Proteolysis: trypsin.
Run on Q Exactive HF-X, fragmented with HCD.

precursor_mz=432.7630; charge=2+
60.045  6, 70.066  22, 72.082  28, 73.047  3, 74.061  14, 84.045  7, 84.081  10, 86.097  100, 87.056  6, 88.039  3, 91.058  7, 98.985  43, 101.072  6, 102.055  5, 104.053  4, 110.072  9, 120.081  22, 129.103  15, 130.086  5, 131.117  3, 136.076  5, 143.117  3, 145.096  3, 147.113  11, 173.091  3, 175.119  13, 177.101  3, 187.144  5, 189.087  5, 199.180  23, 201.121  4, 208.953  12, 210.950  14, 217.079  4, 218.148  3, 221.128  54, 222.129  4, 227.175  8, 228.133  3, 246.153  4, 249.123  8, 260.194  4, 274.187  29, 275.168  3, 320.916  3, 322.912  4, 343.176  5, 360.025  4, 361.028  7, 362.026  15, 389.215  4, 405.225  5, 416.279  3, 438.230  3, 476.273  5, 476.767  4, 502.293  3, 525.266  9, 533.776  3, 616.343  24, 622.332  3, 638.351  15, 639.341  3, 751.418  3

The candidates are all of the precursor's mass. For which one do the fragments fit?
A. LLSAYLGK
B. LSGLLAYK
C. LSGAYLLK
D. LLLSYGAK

Final answer: D, LLLSYGAK. b and y ions that find a matching peak: 3 for A, 2 for B, 3 for C and 7 for D.

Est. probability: 0.98
Ion assignments: y1 at 147.113, y2 at 218.148, y3 at 275.168, y4 at 438.230, y5 at 525.266, y6 at 638.351, b2 at 227.175, y1-H2O at 129.103, y1-NH3 at 130.086, y2-NH3 at 201.121, a2 at 199.180, Imm-S at 60.045, Imm-K-NH3 at 84.081, Imm-L/I at 86.097, Imm-Y at 136.076